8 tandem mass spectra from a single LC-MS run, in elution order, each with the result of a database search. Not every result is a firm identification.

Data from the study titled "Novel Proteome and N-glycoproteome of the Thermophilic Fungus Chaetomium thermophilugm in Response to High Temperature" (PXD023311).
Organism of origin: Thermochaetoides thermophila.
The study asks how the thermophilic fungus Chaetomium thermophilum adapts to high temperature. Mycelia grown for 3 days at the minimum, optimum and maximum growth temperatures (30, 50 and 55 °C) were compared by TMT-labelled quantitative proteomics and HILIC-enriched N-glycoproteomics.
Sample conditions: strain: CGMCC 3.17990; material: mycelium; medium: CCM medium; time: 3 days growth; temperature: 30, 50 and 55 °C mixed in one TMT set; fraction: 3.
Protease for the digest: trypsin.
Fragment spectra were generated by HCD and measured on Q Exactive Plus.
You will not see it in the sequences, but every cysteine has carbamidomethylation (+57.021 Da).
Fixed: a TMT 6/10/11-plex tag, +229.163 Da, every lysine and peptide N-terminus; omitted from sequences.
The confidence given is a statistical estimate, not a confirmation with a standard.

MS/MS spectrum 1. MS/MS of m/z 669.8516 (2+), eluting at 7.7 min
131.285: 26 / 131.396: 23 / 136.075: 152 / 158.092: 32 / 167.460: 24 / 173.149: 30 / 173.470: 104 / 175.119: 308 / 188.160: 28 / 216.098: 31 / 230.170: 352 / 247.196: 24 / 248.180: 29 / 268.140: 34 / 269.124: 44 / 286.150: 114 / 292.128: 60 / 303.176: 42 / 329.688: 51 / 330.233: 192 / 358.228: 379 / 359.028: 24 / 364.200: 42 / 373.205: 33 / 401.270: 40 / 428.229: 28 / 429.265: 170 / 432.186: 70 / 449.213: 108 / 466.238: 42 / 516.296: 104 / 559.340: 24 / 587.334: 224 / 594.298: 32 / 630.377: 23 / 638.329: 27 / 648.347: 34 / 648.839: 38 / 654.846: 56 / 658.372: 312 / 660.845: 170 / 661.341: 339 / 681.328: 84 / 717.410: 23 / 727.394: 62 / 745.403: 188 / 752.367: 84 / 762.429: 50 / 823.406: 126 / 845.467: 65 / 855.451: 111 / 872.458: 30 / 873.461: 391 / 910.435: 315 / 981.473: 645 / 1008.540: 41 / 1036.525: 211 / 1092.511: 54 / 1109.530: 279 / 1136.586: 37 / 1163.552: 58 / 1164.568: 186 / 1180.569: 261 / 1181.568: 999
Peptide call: QASAASQYQR
Assignment confidence: 0.99
Peak labels:
136.075 → imm. Y
158.092 → y_1-NH3
175.119 → y_1
216.098 → internal-SQ
230.170 → tag ion
286.150 → y_2-NH3
292.128 → internal-QY
303.176 → y_2
330.233 → a_1
358.228 → b_1
401.270 → a_2
429.265 → b_2
449.213 → y_3-NH3
466.238 → y_3
516.296 → b_3
559.340 → a_4
587.334 → b_4
594.298 → y_4
630.377 → a_5
658.372 → b_5
660.845 → parent-H2O²⁺
661.341 → parent-NH3²⁺
681.328 → y_5
717.410 → a_6
727.394 → b_6-H2O
745.403 → b_6
752.367 → y_6
823.406 → y_7
845.467 → a_7
855.451 → b_7-H2O
873.461 → b_7
910.435 → y_8
981.473 → y_9
1036.525 → b_8

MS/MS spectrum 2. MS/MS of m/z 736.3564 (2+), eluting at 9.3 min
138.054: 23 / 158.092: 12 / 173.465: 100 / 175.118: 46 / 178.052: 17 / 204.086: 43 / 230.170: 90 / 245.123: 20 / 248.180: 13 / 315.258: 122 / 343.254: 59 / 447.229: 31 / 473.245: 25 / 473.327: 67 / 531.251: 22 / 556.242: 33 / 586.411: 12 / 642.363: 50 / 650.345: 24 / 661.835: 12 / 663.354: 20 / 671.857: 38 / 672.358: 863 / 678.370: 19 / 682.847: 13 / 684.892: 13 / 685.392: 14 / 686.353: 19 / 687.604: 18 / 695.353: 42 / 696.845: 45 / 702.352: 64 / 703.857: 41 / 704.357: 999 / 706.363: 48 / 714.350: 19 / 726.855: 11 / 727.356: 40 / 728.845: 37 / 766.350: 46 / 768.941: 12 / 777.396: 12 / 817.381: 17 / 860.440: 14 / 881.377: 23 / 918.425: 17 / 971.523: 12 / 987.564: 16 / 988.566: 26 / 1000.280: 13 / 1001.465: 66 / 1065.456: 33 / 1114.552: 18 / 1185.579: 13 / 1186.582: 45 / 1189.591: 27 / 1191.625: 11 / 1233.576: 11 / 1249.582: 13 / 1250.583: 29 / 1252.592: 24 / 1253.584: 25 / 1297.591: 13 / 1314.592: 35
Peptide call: IM[Oxidation]TDAM[Oxidation]TGQSR
Assignment confidence: 0.90
Peak labels:
158.092 → y_1-NH3
175.118 → y_1
230.170 → tag ion
245.123 → y_2-NH3
315.258 → a_1
343.254 → b_1
447.229 → y_4
531.251 → y_5-NH3
642.363 → b_4-CH4SO
678.370 → a_4
702.352 → y_7-CH4SO
704.357 → parent-CH4SO²⁺
706.363 → b_4
727.356 → parent-H2O²⁺
766.350 → y_7
777.396 → b_5
817.381 → y_8-CH4SO
860.440 → b_6-CH4SO
881.377 → y_8
918.425 → y_9-CH4SO
1065.456 → y_10-CH4SO
1297.591 → b_10

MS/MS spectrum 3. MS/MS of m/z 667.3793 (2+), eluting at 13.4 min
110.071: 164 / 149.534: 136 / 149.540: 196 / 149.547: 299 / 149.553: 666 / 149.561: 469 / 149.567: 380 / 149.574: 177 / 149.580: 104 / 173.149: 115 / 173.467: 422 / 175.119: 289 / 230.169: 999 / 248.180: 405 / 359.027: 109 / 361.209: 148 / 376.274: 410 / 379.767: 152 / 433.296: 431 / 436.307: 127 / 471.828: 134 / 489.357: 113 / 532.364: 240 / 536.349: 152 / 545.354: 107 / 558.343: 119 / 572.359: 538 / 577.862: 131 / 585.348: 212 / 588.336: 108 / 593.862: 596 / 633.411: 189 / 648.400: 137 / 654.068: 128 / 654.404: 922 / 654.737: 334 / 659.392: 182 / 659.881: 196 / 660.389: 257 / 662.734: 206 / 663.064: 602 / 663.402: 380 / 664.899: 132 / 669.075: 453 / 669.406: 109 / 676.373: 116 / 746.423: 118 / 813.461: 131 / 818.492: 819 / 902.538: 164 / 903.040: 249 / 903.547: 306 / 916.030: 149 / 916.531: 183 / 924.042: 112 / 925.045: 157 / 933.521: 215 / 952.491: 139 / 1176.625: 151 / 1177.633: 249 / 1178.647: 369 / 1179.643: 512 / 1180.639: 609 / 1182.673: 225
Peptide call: MVQSPGEK
Assignment confidence: 0.90
Peak labels:
230.169 → tag ion
361.209 → b_1
376.274 → y_1
588.336 → b_3
659.392 → y_4
746.423 → y_5

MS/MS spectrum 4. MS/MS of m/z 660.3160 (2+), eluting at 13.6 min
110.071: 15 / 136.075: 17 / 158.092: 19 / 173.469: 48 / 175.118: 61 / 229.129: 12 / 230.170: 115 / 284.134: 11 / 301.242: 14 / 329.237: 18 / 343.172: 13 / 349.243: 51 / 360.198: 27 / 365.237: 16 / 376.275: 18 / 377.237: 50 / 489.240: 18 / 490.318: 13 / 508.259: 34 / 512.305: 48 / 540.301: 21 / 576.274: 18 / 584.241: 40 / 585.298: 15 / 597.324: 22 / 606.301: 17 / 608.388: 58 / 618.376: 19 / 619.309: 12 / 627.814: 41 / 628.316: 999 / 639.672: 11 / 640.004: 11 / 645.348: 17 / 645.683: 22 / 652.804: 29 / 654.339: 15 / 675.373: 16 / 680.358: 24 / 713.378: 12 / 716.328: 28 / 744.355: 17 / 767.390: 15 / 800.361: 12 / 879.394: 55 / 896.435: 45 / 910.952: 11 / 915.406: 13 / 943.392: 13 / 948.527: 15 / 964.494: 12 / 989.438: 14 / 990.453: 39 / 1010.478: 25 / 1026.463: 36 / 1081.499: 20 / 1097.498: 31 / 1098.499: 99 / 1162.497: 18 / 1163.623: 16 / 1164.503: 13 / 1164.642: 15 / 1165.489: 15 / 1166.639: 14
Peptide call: FYGM[Oxidation]SENAR
Assignment confidence: 0.99
Peak labels:
136.075 → imm. Y
158.092 → y_1-NH3
175.118 → y_1
229.129 → y_2-NH3
230.170 → tag ion
343.172 → y_3-NH3
349.243 → a_1
360.198 → y_3
377.237 → b_1
489.240 → y_4
512.305 → a_2
540.301 → b_2
576.274 → y_5
597.324 → b_3
628.316 → parent-CH4SO²⁺
680.358 → b_4-CH4SO
716.328 → y_7-CH4SO
744.355 → b_4
767.390 → b_5-CH4SO
879.394 → y_8-CH4SO
896.435 → b_6-CH4SO
943.392 → y_8
1010.478 → b_7-CH4SO

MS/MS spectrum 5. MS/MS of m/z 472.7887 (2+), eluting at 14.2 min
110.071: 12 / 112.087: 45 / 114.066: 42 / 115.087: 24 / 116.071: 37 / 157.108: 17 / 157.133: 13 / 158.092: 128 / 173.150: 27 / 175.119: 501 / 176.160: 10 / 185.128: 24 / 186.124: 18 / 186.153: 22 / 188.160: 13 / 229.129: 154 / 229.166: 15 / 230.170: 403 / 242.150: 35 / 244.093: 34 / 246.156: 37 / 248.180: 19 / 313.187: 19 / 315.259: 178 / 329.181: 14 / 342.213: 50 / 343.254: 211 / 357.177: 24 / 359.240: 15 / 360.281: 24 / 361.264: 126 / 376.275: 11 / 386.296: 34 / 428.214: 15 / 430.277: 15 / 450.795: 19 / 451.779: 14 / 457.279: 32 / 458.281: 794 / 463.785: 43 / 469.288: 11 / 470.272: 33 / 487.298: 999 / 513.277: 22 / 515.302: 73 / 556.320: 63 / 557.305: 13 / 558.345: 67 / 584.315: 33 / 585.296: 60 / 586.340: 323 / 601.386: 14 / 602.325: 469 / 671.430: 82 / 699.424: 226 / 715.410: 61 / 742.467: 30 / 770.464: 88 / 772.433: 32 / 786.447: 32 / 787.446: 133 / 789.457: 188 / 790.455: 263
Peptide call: IDAGLAR
Assignment confidence: 0.75
Could also be: IDGALAR - 0.20
Peak labels (best match):
112.087 → imm. R-NH3
157.108 → y_1-H2O
157.133 → internal-LA-CO
158.092 → y_1-NH3
175.119 → y_1
185.128 → internal-LA
229.129 → y_2-NH3
230.170 → tag ion
242.150 → internal-AGL
244.093 → internal-DAG
246.156 → y_2
313.187 → internal-AGLA
315.259 → a_1
342.213 → y_3-NH3
343.254 → b_1
357.177 → internal-DAGL
359.240 → y_3
458.281 → b_2
463.785 → parent-H2O²⁺
470.272 → y_5-NH3
487.298 → y_5
558.345 → a_4
584.315 → y_6-H2O
585.296 → y_6-NH3
586.340 → b_4
602.325 → y_6
671.430 → a_5
699.424 → b_5
742.467 → a_6
770.464 → b_6

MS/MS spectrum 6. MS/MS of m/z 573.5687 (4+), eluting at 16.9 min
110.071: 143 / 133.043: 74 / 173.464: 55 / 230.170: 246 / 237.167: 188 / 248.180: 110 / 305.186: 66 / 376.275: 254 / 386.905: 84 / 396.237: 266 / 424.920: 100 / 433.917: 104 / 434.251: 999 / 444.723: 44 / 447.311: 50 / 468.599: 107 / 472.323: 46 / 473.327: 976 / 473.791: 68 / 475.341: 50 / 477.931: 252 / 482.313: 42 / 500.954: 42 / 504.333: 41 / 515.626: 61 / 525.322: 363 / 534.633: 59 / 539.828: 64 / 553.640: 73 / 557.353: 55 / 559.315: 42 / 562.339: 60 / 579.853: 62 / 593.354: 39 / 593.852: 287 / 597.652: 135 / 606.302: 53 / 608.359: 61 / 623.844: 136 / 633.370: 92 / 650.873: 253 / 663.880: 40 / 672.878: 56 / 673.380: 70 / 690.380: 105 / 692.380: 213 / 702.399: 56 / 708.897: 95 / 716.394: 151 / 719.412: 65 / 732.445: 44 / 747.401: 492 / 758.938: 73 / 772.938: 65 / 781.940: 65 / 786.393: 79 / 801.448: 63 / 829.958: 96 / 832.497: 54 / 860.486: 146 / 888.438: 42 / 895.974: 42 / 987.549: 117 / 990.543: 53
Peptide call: YIADKHNMLGGCPK
Assignment confidence: 0.99
Peak labels:
110.071 → imm. H
133.043 → imm. C(cam)
230.170 → tag ion
237.167 → y_2²⁺
376.275 → y_1
396.237 → b_6³⁺
434.251 → b_7³⁺
473.327 → y_2
477.931 → b_8³⁺
515.626 → b_9³⁺
525.322 → b_5²⁺
534.633 → b_10³⁺
553.640 → b_11³⁺
593.852 → b_6²⁺
650.873 → b_7²⁺
690.380 → y_4
692.380 → b_4
716.394 → b_8²⁺
747.401 → y_5
772.938 → b_9²⁺
801.448 → b_10²⁺
829.958 → b_11²⁺
860.486 → y_6

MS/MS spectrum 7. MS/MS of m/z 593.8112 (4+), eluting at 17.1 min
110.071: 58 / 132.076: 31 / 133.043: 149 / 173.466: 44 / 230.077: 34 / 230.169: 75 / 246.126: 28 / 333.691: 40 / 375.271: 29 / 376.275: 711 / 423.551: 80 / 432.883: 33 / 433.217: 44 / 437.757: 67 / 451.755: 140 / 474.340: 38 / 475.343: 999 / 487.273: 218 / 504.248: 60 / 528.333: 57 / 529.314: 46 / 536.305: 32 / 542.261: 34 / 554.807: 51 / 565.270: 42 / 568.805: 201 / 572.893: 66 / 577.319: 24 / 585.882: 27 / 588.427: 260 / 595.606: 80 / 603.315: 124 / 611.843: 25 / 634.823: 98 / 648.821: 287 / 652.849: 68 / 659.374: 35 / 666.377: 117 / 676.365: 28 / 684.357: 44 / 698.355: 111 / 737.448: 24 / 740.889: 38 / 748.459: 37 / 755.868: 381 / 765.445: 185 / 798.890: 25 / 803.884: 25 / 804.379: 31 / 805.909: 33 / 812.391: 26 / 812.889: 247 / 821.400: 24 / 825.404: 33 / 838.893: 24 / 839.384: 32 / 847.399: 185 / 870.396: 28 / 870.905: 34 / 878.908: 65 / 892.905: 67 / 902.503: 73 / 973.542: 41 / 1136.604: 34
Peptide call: GIEHVHAYCVDNCLVK
Assignment confidence: 0.99
Peak labels:
110.071 → imm. H
133.043 → imm. C(cam)
230.077 → internal-DN
230.169 → tag ion
333.691 → b_4²⁺
376.275 → y_1
432.883 → b_9³⁺
433.217 → b_9³⁺ isotope
451.755 → b_6²⁺
475.343 → y_2
487.273 → b_7²⁺
504.248 → b_11³⁺
529.314 → b_3
542.261 → b_12³⁺
568.805 → b_8²⁺
588.427 → y_3
595.606 → b_13³⁺
648.821 → b_9²⁺
666.377 → b_4
698.355 → b_10²⁺
737.448 → a_5
748.459 → y_4
755.868 → b_11²⁺
765.445 → b_5
803.884 → b_12-H2O²⁺
804.379 → b_12-NH3²⁺
812.889 → b_12²⁺
892.905 → b_13²⁺
902.503 → b_6
973.542 → b_7
1136.604 → b_8

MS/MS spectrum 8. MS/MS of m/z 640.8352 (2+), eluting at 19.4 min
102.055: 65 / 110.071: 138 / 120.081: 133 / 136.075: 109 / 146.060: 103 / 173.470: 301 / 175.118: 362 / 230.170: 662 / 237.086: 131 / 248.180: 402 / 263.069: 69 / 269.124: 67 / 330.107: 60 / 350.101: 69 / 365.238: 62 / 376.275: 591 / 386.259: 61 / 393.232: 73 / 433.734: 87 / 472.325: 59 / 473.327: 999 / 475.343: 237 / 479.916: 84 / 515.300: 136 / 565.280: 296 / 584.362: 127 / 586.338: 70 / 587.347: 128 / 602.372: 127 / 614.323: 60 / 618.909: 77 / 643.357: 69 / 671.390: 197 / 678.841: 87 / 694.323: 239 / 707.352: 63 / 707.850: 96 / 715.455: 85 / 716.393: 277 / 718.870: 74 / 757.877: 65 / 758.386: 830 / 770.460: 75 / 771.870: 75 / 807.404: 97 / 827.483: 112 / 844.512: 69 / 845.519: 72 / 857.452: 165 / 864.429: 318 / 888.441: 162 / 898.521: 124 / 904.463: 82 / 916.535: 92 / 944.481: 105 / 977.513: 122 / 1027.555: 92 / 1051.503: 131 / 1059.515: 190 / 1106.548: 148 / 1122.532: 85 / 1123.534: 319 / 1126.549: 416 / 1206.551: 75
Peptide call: YGDELGLER
Assignment confidence: 0.99
Peak labels:
102.055 → imm. E
136.075 → imm. Y
175.118 → y_1
230.170 → tag ion
365.238 → a_1
393.232 → b_1
565.280 → b_3
587.347 → y_5
694.323 → b_4
716.393 → y_6
807.404 → b_5
864.429 → b_6
888.441 → y_8
977.513 → b_7
1106.548 → b_8